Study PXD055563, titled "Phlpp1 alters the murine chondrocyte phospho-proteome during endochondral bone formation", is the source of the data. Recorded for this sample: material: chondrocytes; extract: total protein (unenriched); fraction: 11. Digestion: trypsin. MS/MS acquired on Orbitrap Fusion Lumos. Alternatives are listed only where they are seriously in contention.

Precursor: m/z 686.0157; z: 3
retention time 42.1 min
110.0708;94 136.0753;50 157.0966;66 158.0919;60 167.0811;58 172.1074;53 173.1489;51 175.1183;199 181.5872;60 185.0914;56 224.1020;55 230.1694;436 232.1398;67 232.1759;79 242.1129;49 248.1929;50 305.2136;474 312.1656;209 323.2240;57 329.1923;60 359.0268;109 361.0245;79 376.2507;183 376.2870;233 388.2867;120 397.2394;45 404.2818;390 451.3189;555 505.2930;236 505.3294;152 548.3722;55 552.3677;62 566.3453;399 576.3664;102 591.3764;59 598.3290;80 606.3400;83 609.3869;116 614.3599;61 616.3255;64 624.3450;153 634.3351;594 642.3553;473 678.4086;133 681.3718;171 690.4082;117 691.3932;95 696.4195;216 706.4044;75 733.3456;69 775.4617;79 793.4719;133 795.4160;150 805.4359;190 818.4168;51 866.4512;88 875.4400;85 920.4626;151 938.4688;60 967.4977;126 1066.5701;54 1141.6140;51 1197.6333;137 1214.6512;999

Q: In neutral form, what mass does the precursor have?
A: 2055.025 Da = 3 × (m/z − 1.00728).

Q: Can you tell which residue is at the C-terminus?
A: K, that is, lysine.

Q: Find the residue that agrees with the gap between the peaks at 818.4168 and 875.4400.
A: With a residue mass of 57.0215, glycine (G) matches the gap of 57.0232.

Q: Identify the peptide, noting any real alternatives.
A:
* (+304.21)-AEEPSGADDSPSGTK(+304.21) (confidence 99%)

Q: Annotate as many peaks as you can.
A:
y1	451.3189
y2	552.3677
y3	609.3869
y4	696.4195
y5	793.4719
y5(2+)	397.2394
b1	376.2507
b2	505.2930
b3	634.3351
b5	818.4168
b6	875.4400
y3-H2O	591.3764
y4-H2O	678.4086
y5-H2O	775.4617
b3-H2O	616.3255
a3	606.3400
internal PSG-H2O	224.1020
internal PSG	242.1129
tag ion	305.2136

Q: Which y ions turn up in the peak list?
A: y1, y2, y3, y4 and y5.

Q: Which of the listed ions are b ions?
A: b1, b2, b3, b5 and b6.

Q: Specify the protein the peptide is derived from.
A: Zinc finger CCCH domain-containing protein 11A (Zc3h11a, Q6NZF1), residues 358 to 372.

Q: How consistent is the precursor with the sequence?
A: The error is 0.0 ppm relative to the theoretical m/z of 686.0157.